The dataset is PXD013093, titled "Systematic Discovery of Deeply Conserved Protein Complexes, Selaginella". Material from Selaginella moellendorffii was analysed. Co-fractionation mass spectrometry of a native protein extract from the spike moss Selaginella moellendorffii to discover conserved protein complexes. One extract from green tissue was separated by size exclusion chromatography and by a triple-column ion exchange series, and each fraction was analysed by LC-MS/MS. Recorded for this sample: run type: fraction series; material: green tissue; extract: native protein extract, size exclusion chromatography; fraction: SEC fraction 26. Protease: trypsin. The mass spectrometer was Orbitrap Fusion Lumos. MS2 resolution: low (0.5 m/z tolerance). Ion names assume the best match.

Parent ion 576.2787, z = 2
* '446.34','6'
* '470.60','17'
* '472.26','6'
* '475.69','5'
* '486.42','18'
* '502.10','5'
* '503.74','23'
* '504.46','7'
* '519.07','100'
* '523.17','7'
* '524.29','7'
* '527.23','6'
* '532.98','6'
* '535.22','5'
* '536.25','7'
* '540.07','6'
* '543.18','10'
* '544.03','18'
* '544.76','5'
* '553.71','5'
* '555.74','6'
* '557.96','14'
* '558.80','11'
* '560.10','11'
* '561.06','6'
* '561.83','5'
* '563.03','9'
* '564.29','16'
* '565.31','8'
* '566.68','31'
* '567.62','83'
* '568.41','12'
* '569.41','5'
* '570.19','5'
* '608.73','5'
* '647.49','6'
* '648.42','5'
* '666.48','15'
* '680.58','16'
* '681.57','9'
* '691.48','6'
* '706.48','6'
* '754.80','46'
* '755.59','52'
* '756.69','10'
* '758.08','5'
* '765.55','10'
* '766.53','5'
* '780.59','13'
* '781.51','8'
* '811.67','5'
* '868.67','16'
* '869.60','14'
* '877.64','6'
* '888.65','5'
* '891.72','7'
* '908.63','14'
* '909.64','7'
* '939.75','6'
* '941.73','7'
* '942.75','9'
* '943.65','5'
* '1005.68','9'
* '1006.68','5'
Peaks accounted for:
y(10)²⁺ 519.07
precursor-H2O²⁺ 567.62
y(4) 486.42
y(9)²⁺ 470.60
y(8) 868.67
y(6) 680.58
b(7) 666.48
b(10) 1005.68
y(6) 13C 681.57
y(7) 811.67
b(10) 13C 1006.68
Rank 1: DPAGMGHPIEK
ID confidence: very high
PTMs: none
Chemical formula: C49H78N14O16S
Explained intensity: 36%
Neutral mass: 1150.543 Da
Residues the ladder does not order: G6-H7, P8-E10